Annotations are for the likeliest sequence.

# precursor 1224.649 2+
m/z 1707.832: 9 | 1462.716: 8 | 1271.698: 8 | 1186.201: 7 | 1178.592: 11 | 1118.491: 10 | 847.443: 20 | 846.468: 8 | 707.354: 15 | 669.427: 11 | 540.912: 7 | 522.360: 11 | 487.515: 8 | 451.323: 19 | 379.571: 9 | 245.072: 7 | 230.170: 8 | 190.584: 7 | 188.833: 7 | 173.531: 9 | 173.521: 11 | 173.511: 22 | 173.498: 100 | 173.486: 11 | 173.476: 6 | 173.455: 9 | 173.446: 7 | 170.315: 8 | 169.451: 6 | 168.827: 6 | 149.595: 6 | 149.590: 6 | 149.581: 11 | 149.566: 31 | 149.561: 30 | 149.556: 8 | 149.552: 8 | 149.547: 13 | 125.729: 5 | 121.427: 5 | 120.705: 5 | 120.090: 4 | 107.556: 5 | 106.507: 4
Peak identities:
- 451.32: y1
- 522.36: y2
- 669.43: y3
- 707.35: b4
- 1178.59: b9
ID: [TMTpro]-SEGEPSSLSPEEFVFAK[TMTpro], fairly high
Modifications: a TMTpro tag on the N-terminus and a TMTpro tag on K17; Elemental formula: C98[13C]14H172N20[15N]4O36; Theoretical neutral mass: 2447.2717 Da; Share of listed intensity explained: 13%; Species: Mus musculus

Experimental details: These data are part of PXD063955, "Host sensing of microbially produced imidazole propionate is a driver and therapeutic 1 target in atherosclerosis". organism=Mus musculus. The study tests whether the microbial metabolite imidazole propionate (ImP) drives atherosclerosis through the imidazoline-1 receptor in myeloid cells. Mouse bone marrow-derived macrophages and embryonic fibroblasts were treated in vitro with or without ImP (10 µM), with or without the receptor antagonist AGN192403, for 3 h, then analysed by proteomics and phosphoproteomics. Protease used: trypsin. Acquired on Orbitrap Fusion with HCD.